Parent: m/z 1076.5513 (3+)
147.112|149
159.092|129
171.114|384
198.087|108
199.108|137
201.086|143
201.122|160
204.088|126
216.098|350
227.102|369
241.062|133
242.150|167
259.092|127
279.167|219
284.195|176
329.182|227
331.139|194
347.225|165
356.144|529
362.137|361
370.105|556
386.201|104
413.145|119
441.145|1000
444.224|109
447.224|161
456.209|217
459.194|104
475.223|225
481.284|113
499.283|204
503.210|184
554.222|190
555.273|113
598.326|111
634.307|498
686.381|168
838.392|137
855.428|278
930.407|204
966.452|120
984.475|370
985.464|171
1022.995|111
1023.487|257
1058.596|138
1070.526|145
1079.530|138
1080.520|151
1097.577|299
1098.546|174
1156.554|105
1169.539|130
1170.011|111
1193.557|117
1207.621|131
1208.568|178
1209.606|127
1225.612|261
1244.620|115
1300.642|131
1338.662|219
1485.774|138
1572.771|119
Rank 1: VALSQLQC(+57.02)GLLGSAEQSFLQLEQENHSLK
Certainty: 99%
Share of listed intensity explained: 38%
Bonds covered: 15 of 28
Taxon: Homo sapiens
Stretches of unproven order: V1-A2, S4-Q5, L6-Q7, C8-L10, G12-Q16, F18-L19, Q23-E24, N25-H26, S27-L28
Annotated peaks:
147.112  y1
171.114  b2
198.087  internal-GSA-H2O
216.098  internal-GSA
284.195  b3
329.182  internal-LSQ
331.139  internal-C(+57.02)GL
347.225  y3
444.224  internal-C(+57.02)GLL
481.284  b5-H2O
499.283  b5
598.326  y5
838.392  y7-NH3
855.428  y7
966.452  y8-H2O
984.475  y8
1022.995  y18^2
1070.526  parent-H2O^3
1079.530  y19^2
1080.520  y9-NH3
1097.577  y9
1207.621  y10-H2O
1208.568  y10-NH3
1225.612  y10
1244.620  y22^2
1485.774  y12
1572.771  y13

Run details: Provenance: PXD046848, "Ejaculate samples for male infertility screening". Organism: Homo sapiens. Recorded for this sample: material: spermatozoa; clinical group: healthy normozoospermic fertile. The proteins underwent trypsin digestion. Instrument = Q Exactive HF.